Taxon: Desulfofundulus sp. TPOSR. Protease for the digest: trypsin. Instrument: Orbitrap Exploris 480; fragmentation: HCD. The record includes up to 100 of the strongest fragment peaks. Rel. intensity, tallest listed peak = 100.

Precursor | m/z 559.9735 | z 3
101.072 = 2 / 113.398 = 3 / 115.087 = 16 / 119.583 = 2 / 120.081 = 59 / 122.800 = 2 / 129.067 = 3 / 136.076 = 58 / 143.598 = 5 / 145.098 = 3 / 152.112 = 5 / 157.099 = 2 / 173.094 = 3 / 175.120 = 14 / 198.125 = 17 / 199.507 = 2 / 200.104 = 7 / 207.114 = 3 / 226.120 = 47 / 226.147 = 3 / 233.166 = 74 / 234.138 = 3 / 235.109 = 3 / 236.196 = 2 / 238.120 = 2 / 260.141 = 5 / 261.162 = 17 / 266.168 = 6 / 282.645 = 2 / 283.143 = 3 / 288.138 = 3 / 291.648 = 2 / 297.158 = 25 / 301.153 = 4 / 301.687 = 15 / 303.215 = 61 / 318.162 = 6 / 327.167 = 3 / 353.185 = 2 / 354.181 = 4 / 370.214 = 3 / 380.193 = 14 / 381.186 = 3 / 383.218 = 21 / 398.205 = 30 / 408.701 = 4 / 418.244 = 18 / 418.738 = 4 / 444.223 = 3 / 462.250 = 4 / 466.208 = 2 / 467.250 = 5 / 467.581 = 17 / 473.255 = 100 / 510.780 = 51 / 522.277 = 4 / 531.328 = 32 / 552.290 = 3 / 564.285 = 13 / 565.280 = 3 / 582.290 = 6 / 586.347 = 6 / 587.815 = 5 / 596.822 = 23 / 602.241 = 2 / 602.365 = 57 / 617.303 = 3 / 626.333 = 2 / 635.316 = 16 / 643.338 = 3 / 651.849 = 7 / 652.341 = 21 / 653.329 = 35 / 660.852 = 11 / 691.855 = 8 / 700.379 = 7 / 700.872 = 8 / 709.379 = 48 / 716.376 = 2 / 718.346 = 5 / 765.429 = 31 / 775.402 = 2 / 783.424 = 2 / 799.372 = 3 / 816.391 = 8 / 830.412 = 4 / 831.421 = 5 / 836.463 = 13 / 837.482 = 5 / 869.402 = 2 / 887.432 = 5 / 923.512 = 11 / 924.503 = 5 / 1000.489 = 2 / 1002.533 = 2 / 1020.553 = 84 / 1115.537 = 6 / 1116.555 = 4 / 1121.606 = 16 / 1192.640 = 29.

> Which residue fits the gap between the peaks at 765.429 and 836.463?
A gap of 71.034 fits alanine (A), residue mass 71.037.

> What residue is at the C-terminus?
Arginine (R)

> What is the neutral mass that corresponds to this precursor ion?
It comes to 1676.899 Da, via (m/z − 1.00728) × 3.

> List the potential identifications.
LFPQATPSAYAIDKR
ID confidence: 99%
Runners-up: -

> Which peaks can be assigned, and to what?
101.072 (immonium Q), 120.081 (immonium F), 136.076 (immonium Y), 143.598 (y(2)-17^2), 145.098 (int AT-28), 152.112 (y(2)^2), 173.094 (int AT), 175.120 (y(1)), 198.125 (int PQ-28), 200.104 (int QA), 207.114 (int AY-28), 226.120 (int PQ), 233.166 (a(2)), 235.109 (int AY), 261.162 (b(2)), 266.168 (y(4)^2), 283.143 (int QAT-18), 297.158 (int PQA), 301.153 (int QAT), 301.687 (y(5)^2), 303.215 (y(2)), 383.218 (y(6)^2), 398.205 (int PQAT), 418.244 (y(3)), 418.738 (y(7)^2), 444.223 (int FPQA), 462.250 (y(8)^2), 473.255 (y(13)^3), 510.780 (y(9)^2), 522.277 (y(14)^3), 531.328 (y(4)), 582.290 (int PQATPS), 587.815 (y(11)-18^2), 596.822 (y(11)^2), 602.365 (y(5)), 651.849 (y(12)-18^2), 652.341 (y(12)-17^2), 660.852 (y(12)^2), 700.379 (y(13)-18^2), 700.872 (y(13)-17^2), 709.379 (y(13)^2), 765.429 (y(6)), 836.463 (y(7)), 1002.533 (y(9)-18), 1020.553 (y(9)), 1121.606 (y(10)), 1192.640 (y(11))